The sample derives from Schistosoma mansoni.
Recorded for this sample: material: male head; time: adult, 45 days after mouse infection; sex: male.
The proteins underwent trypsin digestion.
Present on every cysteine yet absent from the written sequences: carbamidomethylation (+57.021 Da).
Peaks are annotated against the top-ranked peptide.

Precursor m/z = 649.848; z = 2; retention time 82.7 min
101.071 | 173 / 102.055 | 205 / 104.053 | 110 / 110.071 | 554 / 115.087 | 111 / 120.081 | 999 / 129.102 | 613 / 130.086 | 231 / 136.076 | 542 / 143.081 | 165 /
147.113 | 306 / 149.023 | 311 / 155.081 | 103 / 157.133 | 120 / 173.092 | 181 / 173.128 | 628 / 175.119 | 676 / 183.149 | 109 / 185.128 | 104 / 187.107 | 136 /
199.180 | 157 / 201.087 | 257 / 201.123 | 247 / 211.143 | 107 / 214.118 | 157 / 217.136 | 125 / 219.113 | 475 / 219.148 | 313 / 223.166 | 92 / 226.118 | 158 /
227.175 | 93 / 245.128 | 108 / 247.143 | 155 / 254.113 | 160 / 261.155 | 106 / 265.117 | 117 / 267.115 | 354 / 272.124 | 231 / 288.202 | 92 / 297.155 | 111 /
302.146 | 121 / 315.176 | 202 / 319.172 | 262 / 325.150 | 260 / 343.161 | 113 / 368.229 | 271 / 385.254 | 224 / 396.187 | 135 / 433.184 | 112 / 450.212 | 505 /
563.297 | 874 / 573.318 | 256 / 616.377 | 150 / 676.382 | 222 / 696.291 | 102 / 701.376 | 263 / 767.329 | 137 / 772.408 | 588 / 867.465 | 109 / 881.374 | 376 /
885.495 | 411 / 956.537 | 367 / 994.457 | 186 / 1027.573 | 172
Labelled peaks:
| m/z | ion |
|---|---|
| 175.119 | y1 |
| 772.408 | y7 |
| 885.495 | y8 |
| 956.537 | y9 |
| 368.229 | y3-NH3 |
| 701.376 | y6 |
| 325.150 | b4-H2O |
| 201.087 | b2 |
| 573.318 | y5 |
| 272.124 | b3 |
| 385.254 | y3 |
| 102.055 | a1 |
| 994.457 | b11-NH3 |
| 173.092 | a2 |
| 101.071 | imm Q |
| 1027.573 | y10 |
| 254.113 | b3-H2O |
| 214.118 | AAA internal |
| 396.187 | b5-H2O |
| 343.161 | b4 |
| 104.053 | imm M |
| 288.202 | y2 |
Putative peptide: EAAAALAQGMPLR (99%)
Molecular formula: C55H95N17O17S
Calculated monoisotopic mass: 1297.6813 Da
Matched intensity: 33%
Measured neutral mass: 1297.681 Da
Stretches of unproven order: E1-A2, G9-M10